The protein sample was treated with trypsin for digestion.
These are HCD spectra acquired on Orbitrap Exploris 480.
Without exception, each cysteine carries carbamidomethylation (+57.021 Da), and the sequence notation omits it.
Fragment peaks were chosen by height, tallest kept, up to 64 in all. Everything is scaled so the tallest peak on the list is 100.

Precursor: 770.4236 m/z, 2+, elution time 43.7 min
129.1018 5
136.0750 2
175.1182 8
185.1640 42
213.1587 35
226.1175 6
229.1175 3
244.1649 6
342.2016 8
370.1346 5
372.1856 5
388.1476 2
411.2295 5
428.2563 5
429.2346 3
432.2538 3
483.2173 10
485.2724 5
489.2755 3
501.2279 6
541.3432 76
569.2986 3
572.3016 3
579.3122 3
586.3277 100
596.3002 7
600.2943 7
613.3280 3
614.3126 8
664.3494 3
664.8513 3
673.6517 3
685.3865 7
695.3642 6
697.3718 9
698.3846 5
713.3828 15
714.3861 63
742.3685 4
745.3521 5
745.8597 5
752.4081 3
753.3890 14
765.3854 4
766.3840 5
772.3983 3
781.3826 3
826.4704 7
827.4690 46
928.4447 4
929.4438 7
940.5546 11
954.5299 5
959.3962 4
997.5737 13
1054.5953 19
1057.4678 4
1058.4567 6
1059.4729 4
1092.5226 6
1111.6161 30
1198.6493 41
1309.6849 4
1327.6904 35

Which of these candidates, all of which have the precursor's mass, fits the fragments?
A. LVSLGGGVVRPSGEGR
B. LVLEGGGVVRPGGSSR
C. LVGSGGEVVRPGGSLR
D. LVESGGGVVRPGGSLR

LVESGGGVVRPGGSLR, labeled D. Matched b and y ion counts: 5 for A, 4 for B, 10 for C and 16 for D.

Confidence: strong, 90%
Fragment assignments: 175.1182 y1 | 185.1640 a2 | 213.1587 b2 | 229.1175 int VE | 342.2016 b3 | 411.2295 b4-H2O | 429.2346 b4 | 432.2538 y4 | 489.2755 y5 | 569.2986 y6-NH3 | 572.3016 a7 | 586.3277 y6 | 600.2943 b7 | 664.3494 y14^2+ | 664.8513 y14^2+ isotope | 940.5546 y9 | 954.5299 b10 | 997.5737 y10 | 1054.5953 y11 | 1111.6161 y12 | 1198.6493 y13 | 1309.6849 y14-H2O | 1327.6904 y14